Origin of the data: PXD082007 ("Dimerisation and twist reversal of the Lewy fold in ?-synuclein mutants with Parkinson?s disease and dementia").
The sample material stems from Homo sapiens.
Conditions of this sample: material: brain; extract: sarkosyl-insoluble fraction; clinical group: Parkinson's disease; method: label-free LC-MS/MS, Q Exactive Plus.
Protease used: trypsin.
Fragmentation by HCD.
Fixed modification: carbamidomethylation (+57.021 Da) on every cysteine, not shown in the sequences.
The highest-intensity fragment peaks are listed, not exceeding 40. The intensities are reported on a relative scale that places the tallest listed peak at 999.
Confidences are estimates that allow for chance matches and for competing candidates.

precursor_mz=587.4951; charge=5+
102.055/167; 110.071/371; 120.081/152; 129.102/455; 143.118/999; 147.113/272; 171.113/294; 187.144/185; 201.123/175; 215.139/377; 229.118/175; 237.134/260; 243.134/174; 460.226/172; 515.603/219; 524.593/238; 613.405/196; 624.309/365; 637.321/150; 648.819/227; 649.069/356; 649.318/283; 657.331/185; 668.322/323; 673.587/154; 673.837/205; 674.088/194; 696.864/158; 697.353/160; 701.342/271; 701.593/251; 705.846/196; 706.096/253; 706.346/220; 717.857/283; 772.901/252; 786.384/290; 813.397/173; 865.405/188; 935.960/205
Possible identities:
1. IEVHQEEVVAEVHVSTVEERTEEQK, 90%
Chemical formula: C124H201N35O47 | Precursor error: -0.8 ppm | Bonds covered: 9 of 24 | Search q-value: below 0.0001 | Stretches of unproven order: I1-E2, V3-E7, A10-V12, S15-E18, E19-Q24
Fragment annotation: 147.113 = y1 +K; 460.226 = y7++; 668.322 = y11++; 717.857 = y12++ +V; 786.384 = y13++ +H; 524.593 = y13+++; 935.960 = y16++ +AEV; 624.309 = y16+++; 657.331 = y17+++ +V; 243.134 = b2 +IE; 865.405 = b7; 129.102 = y1-H2O; 215.139 = a2; 102.055 = immonium E; 110.071 = immonium H